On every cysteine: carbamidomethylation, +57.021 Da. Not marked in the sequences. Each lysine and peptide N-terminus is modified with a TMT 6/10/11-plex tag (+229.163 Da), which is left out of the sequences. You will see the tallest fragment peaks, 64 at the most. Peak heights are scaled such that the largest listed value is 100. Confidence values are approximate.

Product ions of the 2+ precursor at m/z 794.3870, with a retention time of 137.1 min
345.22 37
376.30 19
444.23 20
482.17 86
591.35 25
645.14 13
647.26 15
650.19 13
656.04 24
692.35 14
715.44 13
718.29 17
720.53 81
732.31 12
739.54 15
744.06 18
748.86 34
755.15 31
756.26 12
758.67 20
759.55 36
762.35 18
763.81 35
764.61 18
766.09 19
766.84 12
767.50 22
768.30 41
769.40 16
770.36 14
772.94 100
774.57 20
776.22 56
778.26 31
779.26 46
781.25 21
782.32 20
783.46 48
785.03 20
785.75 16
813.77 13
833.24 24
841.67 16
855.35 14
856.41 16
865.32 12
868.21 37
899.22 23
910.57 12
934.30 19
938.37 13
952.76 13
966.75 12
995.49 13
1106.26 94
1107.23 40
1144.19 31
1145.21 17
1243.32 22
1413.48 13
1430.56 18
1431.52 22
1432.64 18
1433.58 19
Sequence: DVFELTGDFCR
Match confidence: high
Modifications: only the fixed ones
Chemical formula: C67[13C]4H107N16[15N]O22S
Error: -0.5 ppm
Intensity explained: 33%
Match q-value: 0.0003
Protein: CXXC-type zinc finger protein 1 (CXXC1, Q9P0U4)
Location: 571-581
Observed mass: 1586.759 Da
Stretches of unproven order: G7-D8, F9-C10
Peak annotations: 1106.26 (b8), 482.17 (y3), 1107.23 (b8+i), 345.22 (b1), 868.21 (y7), 755.15 (y6), 1144.19 (y9), 591.35 (b3), 833.24 (b5), 1243.32 (y10), 785.03 (p-H2O²⁺), 444.23 (b2), 934.30 (b6), 1145.21 (y9+i), 692.35 (a4), 1413.48 (b10), 756.26 (y6+i)

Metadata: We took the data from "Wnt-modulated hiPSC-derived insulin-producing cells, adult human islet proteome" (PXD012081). The sample was taken from Homo sapiens. Recorded for this sample: run type: fraction series; material: hiPSC-derived pancreatic endocrine cells and adult pancreatic islets (mixed in TMT pool); extract: basic pH reversed-phase peptide fraction. Digest: trypsin. Mass spectrometer: Orbitrap Fusion. Fragmentation method: CID. MS2 resolution: low (0.5 m/z tolerance).